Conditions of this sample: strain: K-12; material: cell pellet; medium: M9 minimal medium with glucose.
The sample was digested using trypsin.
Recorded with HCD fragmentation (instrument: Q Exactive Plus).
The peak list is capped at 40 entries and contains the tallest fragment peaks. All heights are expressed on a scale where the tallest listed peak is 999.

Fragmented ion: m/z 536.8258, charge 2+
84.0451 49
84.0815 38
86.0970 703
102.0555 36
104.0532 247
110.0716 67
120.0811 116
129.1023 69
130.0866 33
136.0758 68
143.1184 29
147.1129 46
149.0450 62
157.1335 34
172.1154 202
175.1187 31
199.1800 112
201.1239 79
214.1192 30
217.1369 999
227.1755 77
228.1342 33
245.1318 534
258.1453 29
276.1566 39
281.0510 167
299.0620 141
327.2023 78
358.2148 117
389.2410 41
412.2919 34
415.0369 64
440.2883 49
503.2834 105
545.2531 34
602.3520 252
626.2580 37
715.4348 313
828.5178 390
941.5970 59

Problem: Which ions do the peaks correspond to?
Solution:
147.1129 → y(1) +K
276.1566 → y(2) +E
389.2410 → y(3) +I
503.2834 → y(4) +N
602.3520 → y(5) +V
715.4348 → y(6) +L
828.5178 → y(7) +I
941.5970 → y(8) +L
245.1318 → b(2) +ML
358.2148 → b(3) +I
129.1023 → y(1)-H2O
130.0866 → y(1)-NH3
258.1453 → y(2)-H2O
217.1369 → a(2)
199.1800 → int(LI-CO)
214.1192 → int(VN)
227.1755 → int(LI)
228.1342 → int(NI)
327.2023 → int(LVN)
440.2883 → int(ILVN)
84.0451 → imm(E-H2O)
84.0815 → imm(K-NH3)
86.0970 → imm(L/I)
102.0555 → imm(E)
104.0532 → imm(M)

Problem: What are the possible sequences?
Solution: MLILVNIEK
Probability correct: 99%
Close rivals: none in contention

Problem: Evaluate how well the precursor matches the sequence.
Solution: Theory gives m/z 536.8254; the error is then +0.8 ppm.

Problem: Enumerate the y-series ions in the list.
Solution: y1, y2, y3, y4, y5, y6, y7 and y8.

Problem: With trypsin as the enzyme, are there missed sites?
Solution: No missed cleavages.

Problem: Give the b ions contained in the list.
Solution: b2 and b3.